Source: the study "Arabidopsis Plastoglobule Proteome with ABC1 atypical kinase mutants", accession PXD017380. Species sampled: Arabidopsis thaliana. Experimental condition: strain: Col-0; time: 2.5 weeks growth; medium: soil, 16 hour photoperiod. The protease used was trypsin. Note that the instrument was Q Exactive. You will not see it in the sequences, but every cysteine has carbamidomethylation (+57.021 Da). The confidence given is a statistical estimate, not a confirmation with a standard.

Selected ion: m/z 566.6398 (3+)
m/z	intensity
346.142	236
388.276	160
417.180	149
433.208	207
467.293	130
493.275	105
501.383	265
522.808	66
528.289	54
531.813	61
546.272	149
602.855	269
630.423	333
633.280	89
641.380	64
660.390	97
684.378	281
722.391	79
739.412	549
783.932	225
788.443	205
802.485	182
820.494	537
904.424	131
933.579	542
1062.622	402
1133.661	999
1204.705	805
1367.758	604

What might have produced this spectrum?
MAQYAAELW(kyn)ELLKK (confidence 90%)

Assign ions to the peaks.
y4 501.383, y5 +E 630.423, y6 +W(kyn) 820.494, y7 +L 933.579, y7^2 467.293, y8 +E 1062.622, y8^2 531.813, y9 +A 1133.661, y10 +A 1204.705, y10^2 602.855, y11 +Y 1367.758, y11^2 684.378, y13^2 +AQ 783.932, y6-18 802.485, y8-18^2 522.808, y12-18^2 739.412, internal ELW(kyn) 433.208

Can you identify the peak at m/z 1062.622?
The peak at m/z 1062.622 is y8: the last 8 residues (ELWELLKK), charge 1+.

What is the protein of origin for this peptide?
Ferredoxin--NADP reductase, leaf isozyme 2, chloroplastic (LFNR2, Q8W493), residues 306 to 319 (other genes whose proteins hold it: 1).

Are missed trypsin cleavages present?
1 altogether: after K13.